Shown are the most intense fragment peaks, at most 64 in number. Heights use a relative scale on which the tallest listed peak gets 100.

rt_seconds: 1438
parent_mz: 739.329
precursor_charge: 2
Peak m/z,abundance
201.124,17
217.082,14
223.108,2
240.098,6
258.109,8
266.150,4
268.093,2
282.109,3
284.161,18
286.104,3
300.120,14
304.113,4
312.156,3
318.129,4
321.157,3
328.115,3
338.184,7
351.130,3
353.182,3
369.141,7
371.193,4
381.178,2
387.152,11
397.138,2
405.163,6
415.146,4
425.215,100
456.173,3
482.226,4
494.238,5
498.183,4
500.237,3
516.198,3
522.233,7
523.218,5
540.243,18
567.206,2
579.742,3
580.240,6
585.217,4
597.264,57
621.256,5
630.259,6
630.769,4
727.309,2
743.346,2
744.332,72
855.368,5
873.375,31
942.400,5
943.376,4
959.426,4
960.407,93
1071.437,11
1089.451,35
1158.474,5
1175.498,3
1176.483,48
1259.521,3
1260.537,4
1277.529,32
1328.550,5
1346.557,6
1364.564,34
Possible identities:
#1 ISTSESEFGN[Deamidated]SYR (0.99)
Monoisotopic mass: 1476.6369 Da; Intensity explained: 85%; Backbone bonds with an ion: 11 of 12; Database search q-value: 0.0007; Observed mass: 1476.643 Da; Residues the ladder does not order: Y12-R13
Matched peaks:
- b2, 201.124
- int SE, 217.082
- b3-18, 284.161
- int SES-18, 286.104
- int TSE-18, 300.120
- int SES, 304.113
- int TSE, 318.129
- y2-17, 321.157
- y2, 338.184
- b4-18, 371.193
- int STSE, 405.163
- y3, 425.215
- b5-18, 500.237
- y4-18, 522.233
- y4-17, 523.218
- y4, 540.243
- y10-18^2, 579.742
- y5-17, 580.240
- y5, 597.264
- y11-18^2, 630.259
- y6-17, 727.309
- y6, 744.332
- y7-18, 855.368
- y7, 873.375
- y8-18, 942.400
- y8-17, 943.376
- y8, 960.407
- y9-18, 1071.437
- y9, 1089.451
- y10-18, 1158.474
- y10, 1176.483
- y11-18, 1259.521
- y11, 1277.529
- y12-18, 1346.557
- y12, 1364.564

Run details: The sample analysed here came from Galleria mellonella. Experimental condition: material: saliva; time: larva; medium: beeswax. Enzyme used for proteolysis: trypsin. The experiment used Q Exactive HF as its mass spectrometer.